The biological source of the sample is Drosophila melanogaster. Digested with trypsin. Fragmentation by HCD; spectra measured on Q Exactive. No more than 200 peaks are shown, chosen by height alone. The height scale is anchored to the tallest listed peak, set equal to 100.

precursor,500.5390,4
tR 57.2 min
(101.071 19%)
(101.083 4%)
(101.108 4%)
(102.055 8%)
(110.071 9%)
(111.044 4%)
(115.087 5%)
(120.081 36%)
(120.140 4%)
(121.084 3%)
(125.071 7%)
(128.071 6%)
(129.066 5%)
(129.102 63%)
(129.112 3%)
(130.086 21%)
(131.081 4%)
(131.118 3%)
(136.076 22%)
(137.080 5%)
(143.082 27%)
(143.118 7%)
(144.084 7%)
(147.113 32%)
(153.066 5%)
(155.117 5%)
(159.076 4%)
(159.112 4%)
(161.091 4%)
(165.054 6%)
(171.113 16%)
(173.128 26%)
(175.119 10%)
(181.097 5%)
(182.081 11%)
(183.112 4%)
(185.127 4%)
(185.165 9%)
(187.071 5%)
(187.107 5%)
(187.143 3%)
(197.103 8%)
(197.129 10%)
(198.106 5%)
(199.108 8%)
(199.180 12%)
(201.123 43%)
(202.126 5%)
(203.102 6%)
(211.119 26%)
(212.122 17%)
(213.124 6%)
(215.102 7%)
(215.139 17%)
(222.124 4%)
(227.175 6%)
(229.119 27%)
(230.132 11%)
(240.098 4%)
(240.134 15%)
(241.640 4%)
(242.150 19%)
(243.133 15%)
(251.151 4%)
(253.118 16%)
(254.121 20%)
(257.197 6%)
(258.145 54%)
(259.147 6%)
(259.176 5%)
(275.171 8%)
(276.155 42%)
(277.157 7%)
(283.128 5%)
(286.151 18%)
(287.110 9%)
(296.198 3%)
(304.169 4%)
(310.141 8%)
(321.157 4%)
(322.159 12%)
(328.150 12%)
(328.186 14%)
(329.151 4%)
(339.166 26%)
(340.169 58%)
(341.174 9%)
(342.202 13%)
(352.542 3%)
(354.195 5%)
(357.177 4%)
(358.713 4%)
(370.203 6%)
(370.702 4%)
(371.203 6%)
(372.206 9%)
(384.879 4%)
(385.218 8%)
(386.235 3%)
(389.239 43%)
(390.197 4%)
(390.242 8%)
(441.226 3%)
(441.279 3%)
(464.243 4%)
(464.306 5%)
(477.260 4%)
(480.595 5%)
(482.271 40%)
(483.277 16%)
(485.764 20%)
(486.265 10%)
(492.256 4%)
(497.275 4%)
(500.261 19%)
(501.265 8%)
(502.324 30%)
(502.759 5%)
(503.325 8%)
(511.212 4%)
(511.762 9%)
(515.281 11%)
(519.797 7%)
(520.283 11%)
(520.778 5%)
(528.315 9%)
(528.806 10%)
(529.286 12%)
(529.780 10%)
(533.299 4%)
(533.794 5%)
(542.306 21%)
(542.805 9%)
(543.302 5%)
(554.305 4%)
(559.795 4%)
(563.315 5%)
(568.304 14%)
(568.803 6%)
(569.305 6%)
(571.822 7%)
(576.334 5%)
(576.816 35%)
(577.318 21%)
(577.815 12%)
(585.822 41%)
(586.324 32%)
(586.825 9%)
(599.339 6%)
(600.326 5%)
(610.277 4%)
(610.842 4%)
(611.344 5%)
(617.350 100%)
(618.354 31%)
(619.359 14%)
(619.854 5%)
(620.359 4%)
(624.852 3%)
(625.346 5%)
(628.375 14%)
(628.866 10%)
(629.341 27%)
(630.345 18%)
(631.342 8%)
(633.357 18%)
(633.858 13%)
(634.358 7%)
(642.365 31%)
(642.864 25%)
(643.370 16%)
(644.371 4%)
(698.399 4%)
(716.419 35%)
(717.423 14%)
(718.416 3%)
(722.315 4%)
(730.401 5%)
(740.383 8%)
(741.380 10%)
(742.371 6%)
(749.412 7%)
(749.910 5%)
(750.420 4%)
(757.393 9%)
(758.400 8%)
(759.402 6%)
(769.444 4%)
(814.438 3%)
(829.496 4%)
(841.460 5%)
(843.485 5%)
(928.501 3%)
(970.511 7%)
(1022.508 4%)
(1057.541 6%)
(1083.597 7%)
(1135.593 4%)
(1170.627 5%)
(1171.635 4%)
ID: KKEEKPTEISLVDLIEK
Match confidence: 99%
Molecular formula: C89H155N21O30 | Intensity explained: 52% | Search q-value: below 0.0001 | Order taken from the database: K5-E8
Fragment assignments:
* 101.11 = a1+
* 102.06 = imm. E
* 129.10 = b2++
* 130.09 = y1-NH3+
* 147.11 = y1+
* 171.11 = internal PT-CO
* 173.13 = internal IS-CO
* 181.10 = internal PT-H2O
* 183.11 = internal IS-H2O
* 187.11 = internal VD-CO
* 199.11 = internal PT
* 199.18 = internal LI-CO
* 201.12 = internal IS
* 202.13 = internal IS isotope
* 215.10 = internal VD
* 215.14 = internal EI-CO
* 227.18 = internal LI
* 229.12 = internal DL
* 243.13 = internal EI
* 257.20 = b2+
* 258.15 = b4++
* 276.16 = y2+
* 277.16 = y2+ isotope
* 310.14 = internal PTE-H2O
* 328.15 = internal PTE
* 328.19 = internal LVD
* 329.15 = internal PTE isotope
* 342.20 = internal DLI
* 358.71 = y6++
* 386.24 = b3+
* 389.24 = y3+
* 390.24 = y3+ isotope
* 485.76 = b8++
* 486.27 = b8++ isotope
* 497.28 = b4-H2O+
* 502.32 = y4+
* 503.33 = y4+ isotope
* 515.28 = b4+
* 533.30 = b9-H2O++
* 533.79 = b9-NH3++
* 542.31 = b9++
* 542.81 = b9++ isotope
* 543.30 = b9++ 2nd isotope
* 576.82 = b10-H2O++
* 577.32 = b10-H2O++ isotope
* 577.82 = b10-H2O++ 2nd isotope
* 585.82 = b10++
* 586.32 = b10++ isotope
* 586.83 = b10++ 2nd isotope
* 599.34 = y5-H2O+
* 600.33 = y5-NH3+
* 617.35 = y5+
* 618.35 = y5+ isotope
* 619.36 = y5+ 2nd isotope
* 620.36 = y5+ 3rd isotope
* 633.36 = b11-H2O++
* 633.86 = b11-H2O++ isotope
* 634.36 = b11-H2O++ 2nd isotope
* 642.37 = b11++
* 642.86 = b11++ isotope
* 643.37 = b11++ 2nd isotope
* 716.42 = y6+
* 717.42 = y6+ isotope
* 749.41 = b13++
* 749.91 = b13++ isotope
* 829.50 = y7+
* 970.51 = b8+
* 1083.60 = b9+
* 1170.63 = b10+
* 1171.64 = b10+ isotope